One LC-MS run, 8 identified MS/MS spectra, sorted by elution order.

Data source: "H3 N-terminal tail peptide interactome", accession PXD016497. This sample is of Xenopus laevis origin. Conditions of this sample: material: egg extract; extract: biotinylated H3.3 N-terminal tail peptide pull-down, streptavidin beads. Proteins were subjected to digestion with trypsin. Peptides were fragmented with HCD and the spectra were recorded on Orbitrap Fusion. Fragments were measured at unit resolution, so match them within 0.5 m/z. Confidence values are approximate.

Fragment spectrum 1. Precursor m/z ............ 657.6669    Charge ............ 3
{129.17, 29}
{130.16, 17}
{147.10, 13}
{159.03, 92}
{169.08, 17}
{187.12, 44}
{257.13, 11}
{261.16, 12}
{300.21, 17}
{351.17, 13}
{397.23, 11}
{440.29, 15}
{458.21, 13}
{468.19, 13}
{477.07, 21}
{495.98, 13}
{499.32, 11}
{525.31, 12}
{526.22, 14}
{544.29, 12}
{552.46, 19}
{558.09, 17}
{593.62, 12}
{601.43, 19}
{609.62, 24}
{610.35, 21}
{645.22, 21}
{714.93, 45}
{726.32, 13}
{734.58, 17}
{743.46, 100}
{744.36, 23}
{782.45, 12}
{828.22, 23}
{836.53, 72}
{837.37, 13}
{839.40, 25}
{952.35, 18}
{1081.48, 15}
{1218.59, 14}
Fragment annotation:
- 743.46: y13++
- 159.03: immonium W
- 836.53: y14++
- 714.93: y12++
- 187.12: b2+
- 839.40: y7+
- 477.07: y8++ or y12+++
- 645.22: y5+
- 952.35: y8+
- 734.58: y13-H2O++
- 558.09: y14+++ or b10-H2O++
- 300.21: b3+
- 169.08: b2-H2O+
- 1081.48: y9+
- 1218.59: y10+
- 147.10: y1+
- 458.21: a4+
- 495.98: y13+++
- 782.45: y6+
- 525.31: b5-H2O+
- 257.13: y2-H2O+
Best candidate: EGLWGPIHELGHNQQQK (confidence 99%)
Molecular formula: C87H131N27O26
Calculated monoisotopic mass: 1969.9759 Da
Mass error: +1.5 ppm
Backbone bonds with an ion: 11 of 16
Protein's organism: Xenopus laevis
Observed mass: 1969.979 Da
Order taken from the database: E1-G2, P6-I7, N13-Q16

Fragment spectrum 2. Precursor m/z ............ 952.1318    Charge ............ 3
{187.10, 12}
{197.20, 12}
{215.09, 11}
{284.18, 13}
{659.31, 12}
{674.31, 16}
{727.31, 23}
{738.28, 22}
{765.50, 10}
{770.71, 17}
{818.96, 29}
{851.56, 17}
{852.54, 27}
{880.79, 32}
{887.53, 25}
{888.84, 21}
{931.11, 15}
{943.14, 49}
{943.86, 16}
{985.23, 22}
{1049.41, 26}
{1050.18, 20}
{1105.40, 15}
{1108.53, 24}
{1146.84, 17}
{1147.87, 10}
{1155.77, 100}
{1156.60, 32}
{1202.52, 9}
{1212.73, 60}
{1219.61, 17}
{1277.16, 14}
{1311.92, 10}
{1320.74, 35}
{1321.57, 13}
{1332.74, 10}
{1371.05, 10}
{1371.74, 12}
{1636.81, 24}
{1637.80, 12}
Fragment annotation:
- 1155.77: y21++
- 1212.73: y22++
- 943.14: b9+
- 1320.74: y24++
- 880.79: y24+++
- 818.96: y15++
- 1049.41: y19++
- 1108.53: y9+
- 1636.81: y15+
- 727.31: y13++
- 738.28: y6+
- 985.23: y18++
- 851.56: y7+
- 770.71: y14++ or y21+++
- 1277.16: y23++
- 284.18: b3-H2O+
- 1637.80: y15+ M+1
- 197.20: b2-H2O+
- 187.10: a2+
- 215.09: b2+
- 1371.05: y25++
Best candidate: ITSENPDEGFKPSSGTVQELNFRSSK (confidence 99%)
Molecular formula: C122H192N34O45
Calculated monoisotopic mass: 2853.3781 Da
Mass error: -1.6 ppm
Backbone bonds with an ion: 13 of 25
Observed mass: 2853.374 Da
Order taken from the database: P6-D7, F10-K11, P12-S13, S14-V17, Q18-E19, N21-K26

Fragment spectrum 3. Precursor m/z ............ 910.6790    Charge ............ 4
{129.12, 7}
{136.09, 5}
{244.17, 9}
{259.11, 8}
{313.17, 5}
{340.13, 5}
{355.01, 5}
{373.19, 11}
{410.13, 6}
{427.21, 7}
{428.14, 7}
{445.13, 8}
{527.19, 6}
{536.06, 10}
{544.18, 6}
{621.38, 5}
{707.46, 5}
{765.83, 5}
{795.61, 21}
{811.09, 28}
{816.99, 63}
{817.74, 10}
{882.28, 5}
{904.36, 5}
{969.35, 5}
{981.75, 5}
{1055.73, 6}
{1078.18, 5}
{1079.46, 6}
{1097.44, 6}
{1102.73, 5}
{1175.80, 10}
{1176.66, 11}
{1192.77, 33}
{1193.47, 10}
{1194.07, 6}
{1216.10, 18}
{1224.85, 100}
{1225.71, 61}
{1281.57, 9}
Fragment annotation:
- 1224.85: y22++
- 816.99: y22+++
- 811.09: y22-H2O+++ or y22-NH3+++
- 1175.80: y21++
- 1281.57: y23++
- 445.13: b5+
- 259.11: b3+
- 428.14: b5-NH3+
- 129.12: y1-H2O+
- 427.21: b5-H2O+
- 544.18: b6+
- 527.19: b6-NH3+
- 1079.46: b10+
- 136.09: immonium Y
- 313.17: b4-NH3+
- 707.46: b7+
Best candidate: SGNADVYENEIPGGQYTNLHFQAHSM(ox)GLGNKFK (confidence 90%)
Molecular formula: C159H235N45O52S
Calculated monoisotopic mass: 3638.6848 Da
Mass error: +0.6 ppm
Backbone bonds with an ion: 7 of 32
Observed mass: 3638.687 Da
Order taken from the database: S1-N3, A4-D5, E8-E10, G13-K33

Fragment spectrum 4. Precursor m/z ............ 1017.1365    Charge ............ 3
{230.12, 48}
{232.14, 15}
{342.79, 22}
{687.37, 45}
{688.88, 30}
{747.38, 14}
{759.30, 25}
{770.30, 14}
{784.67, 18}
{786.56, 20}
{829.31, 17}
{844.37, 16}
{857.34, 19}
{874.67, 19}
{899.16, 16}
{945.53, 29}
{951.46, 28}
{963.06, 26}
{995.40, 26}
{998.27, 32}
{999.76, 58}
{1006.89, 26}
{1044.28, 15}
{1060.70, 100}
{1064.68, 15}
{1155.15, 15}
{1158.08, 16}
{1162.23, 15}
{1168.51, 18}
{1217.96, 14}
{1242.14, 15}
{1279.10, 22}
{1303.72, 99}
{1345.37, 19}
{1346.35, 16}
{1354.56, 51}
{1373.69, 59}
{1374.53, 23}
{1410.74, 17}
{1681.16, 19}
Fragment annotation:
- 1060.70: y18++
- 1303.72: y23++
- 1373.69: y12+
- 1354.56: y24++
- 230.12: b2+
- 687.37: y12++
- 945.53: y16-H2O++
- 1374.53: y12+ M+1
- 857.34: y7-NH3+
- 874.67: y7+
- 1345.37: b24++ or y24-H2O++
- 1168.51: y20++
- 1410.74: y25++
- 232.14: y2+
- 1217.96: y21++
Best candidate: NDITGNVTDPDHFSYPAETTQAWKEGR (confidence 90%)
Molecular formula: C132H193N37O47
Calculated monoisotopic mass: 3048.3850 Da
Mass error: +0.9 ppm
Backbone bonds with an ion: 9 of 26
Observed mass: 3048.388 Da
Order taken from the database: N1-D2, G5-N6, T8-D9, P10-Y15, P16-T20, Q21-E25, G26-R27

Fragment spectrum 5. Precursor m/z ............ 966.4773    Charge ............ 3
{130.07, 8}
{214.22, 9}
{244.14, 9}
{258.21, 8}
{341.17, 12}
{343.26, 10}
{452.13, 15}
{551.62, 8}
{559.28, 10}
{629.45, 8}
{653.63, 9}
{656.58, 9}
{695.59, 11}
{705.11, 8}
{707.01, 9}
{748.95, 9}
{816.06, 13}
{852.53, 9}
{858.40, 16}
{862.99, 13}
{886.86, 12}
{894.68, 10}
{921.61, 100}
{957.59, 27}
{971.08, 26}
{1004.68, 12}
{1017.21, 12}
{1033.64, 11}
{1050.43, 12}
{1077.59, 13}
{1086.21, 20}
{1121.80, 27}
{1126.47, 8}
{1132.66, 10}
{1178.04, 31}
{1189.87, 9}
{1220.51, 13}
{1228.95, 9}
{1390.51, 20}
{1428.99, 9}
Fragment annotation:
- 921.61: y16++
- 1178.04: y21++
- 1121.80: y20++
- 957.59: b9+
- 971.08: y17++
- 1390.51: y12+
- 1086.21: y19++
- 858.40: b8+
- 1050.43: y9+
- 1228.95: y22++
Best candidate: VPMNTLAMVVPPQEPDKAPEQYASER (confidence 90%)
Molecular formula: C126H201N33O41S2
Calculated monoisotopic mass: 2896.4099 Da
Mass error: +0.1 ppm
Backbone bonds with an ion: 9 of 25
Observed mass: 2896.410 Da
Order taken from the database: V1-N4, P11-E14, P15-K17, A18-R26

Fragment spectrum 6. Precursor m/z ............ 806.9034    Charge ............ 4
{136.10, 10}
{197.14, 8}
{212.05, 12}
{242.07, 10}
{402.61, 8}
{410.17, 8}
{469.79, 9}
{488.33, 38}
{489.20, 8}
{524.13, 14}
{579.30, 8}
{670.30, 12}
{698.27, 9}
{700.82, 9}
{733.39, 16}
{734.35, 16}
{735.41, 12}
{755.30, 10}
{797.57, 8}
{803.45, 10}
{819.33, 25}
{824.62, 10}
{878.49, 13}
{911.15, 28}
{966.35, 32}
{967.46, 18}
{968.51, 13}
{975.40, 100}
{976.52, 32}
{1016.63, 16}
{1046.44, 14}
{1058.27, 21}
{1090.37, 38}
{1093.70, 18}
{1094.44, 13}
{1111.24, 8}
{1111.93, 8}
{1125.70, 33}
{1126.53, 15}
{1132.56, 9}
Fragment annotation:
- 975.40: y9+
- 488.33: y9++
- 1090.37: b18++
- 1125.70: b19++
- 976.52: y9+ M+1
- 966.35: b8+
- 911.15: b15++
- 819.33: b7+
- 967.46: b8+ M+1
- 1016.63: b17-H2O++
- 1046.44: y10+
- 524.13: y4+
- 878.49: y8+
- 803.45: y7-H2O+
- 797.57: b13++
- 410.17: b7++
Best candidate: M(ox)AERAEDFPNLFRQVQTEAPGSPIFVMK (confidence 90%)
Molecular formula: C143H222N38O43S2
Calculated monoisotopic mass: 3223.5794 Da
Mass error: +1.6 ppm
Backbone bonds with an ion: 8 of 27
Protein's organism: Xenopus laevis
Observed mass: 3223.584 Da
Order taken from the database: M1-D7, P9-R13, Q14-V15, Q16-E18, G21-I24, F25-K28

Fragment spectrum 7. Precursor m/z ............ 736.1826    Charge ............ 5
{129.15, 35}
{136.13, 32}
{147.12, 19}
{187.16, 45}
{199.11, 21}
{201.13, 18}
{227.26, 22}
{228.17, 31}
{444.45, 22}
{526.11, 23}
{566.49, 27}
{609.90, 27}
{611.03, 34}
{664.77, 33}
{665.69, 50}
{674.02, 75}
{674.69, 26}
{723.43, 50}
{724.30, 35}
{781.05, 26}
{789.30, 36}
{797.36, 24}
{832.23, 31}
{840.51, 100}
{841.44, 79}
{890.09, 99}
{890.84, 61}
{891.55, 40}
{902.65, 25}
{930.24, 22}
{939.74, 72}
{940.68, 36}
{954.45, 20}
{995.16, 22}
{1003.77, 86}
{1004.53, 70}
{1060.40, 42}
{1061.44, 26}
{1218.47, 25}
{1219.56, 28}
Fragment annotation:
- 840.51: b16++
- 890.09: b17++
- 1003.77: b19++
- 674.02: y6+
- 939.74: b18++
- 723.43: y14++
- 1060.40: b20++ or y30+++
- 789.30: y7+
- 611.03: b6+
- 609.90: y12++
- 566.49: y11++
- 1218.47: y12+
- 797.36: b7+
- 444.45: y8++
- 930.24: b18-H2O++ or b27+++
- 147.12: y1+
- 201.13: b4++
Best candidate: KGNTPLWLAANGGHFDVVQLLVQSGADVDAADNRK (confidence 90%)
Molecular formula: C161H254N48O51
Calculated monoisotopic mass: 3675.8758 Da
Mass error: +0.2 ppm
Backbone bonds with an ion: 14 of 34
Protein's organism: Xenopus laevis
Observed mass: 3675.877 Da
Order taken from the database: K1-T4, P5-L6, L8-D16, V22-Q23, G25-D27, A30-R34

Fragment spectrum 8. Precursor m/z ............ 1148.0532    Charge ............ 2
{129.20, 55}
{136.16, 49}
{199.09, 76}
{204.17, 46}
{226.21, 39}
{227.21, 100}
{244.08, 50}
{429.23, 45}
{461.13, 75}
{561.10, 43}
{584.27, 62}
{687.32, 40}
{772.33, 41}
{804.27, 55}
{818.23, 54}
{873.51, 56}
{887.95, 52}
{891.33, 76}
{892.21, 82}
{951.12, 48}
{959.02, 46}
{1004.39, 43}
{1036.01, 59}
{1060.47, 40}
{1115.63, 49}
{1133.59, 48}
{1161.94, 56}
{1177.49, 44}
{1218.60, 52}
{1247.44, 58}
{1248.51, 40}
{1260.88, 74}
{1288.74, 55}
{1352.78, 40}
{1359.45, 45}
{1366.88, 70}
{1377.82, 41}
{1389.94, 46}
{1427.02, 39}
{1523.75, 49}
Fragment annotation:
- 227.21: b2+
- 891.33: y7+
- 199.09: a2+
- 461.13: y4+
- 1247.44: y10+
- 136.16: immonium Y
- 1523.75: y12+
- 1133.59: y9+
- 204.17: y2+
- 429.23: b4+
- 1004.39: y8+
- 772.33: b7+
- 1248.51: y10+ M+1
Best candidate: LLSDLDDYLNELWEDKEGK (confidence 99%)
Molecular formula: C102H155N23O37
Calculated monoisotopic mass: 2294.0954 Da
Mass error: -1.6 ppm
Backbone bonds with an ion: 9 of 18
Observed mass: 2294.092 Da
Order taken from the database: S3-D4, L5-D7, Y8-L9, W13-D15, K16-E17, G18-K19